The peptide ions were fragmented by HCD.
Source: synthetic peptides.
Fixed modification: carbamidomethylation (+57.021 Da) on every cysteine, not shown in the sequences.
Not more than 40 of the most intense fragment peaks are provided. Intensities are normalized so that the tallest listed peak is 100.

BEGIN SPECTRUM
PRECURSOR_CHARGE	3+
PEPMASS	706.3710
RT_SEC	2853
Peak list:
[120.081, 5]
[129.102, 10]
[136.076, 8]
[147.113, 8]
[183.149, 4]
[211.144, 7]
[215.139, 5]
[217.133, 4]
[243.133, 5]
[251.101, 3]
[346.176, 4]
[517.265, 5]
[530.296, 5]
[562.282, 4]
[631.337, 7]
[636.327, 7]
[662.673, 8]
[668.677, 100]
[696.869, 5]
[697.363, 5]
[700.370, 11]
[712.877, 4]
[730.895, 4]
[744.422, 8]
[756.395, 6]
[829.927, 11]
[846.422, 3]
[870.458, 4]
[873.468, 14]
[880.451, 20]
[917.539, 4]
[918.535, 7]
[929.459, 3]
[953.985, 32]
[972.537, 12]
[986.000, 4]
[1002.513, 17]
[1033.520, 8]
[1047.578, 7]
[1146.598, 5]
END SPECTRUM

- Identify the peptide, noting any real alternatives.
  IPFTFSHLDRLLDESAQK
Posterior probability: 99%

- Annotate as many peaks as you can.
  Imm-F 120.08 | y1-H2O 129.10 | y1 147.11 | a2 183.15 | b2 211.14 | internal-PFT 346.18 | y9 2+ 530.30 | y5 562.28 | y16 3+ 636.33 | y17 3+ 668.68 | prec-H2O 3+ 700.37 | y12 2+ 712.88 | y13 2+ 756.40 | y14 2+ 829.93 | y15 2+ 880.45 | y16 2+ 953.99 | b17 2+ 986.00 | y17 2+ 1002.51